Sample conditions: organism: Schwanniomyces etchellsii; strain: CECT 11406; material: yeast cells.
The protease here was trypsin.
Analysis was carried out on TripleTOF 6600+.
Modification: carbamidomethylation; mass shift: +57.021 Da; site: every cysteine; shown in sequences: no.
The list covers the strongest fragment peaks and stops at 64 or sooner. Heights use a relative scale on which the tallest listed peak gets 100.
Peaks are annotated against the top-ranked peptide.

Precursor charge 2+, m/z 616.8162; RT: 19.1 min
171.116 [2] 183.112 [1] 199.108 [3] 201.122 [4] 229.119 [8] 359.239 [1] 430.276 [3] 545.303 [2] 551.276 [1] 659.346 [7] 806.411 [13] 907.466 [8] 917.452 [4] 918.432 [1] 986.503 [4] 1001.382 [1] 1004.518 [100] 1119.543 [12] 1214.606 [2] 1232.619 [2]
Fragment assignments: 359.239 [y3 +ALR]; 430.276 [y4 +A]; 545.303 [y5 +D]; 659.346 [y6 +N]; 806.411 [y7 +F]; 907.466 [y8 +T]; 1004.518 [y9 +P]; 1119.543 [y10 +D]; 229.119 [b2 +ID]; 986.503 [y9-H2O]; 551.276 [y10-H2O^2]; 201.122 [a2]; 1232.619 [parent]; 199.108 [internal PT]
Best candidate: IDPTFNDAALR
Estimated probability: 0.99
Modifications: none | Molecular formula: C54H85N15O18 | Calculated mass: 1231.6197 Da | Precursor error: -1.5 ppm | Matched intensity: 93% | Bond coverage: 8 of 10 | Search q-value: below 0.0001 | Neutral mass: 1231.618 Da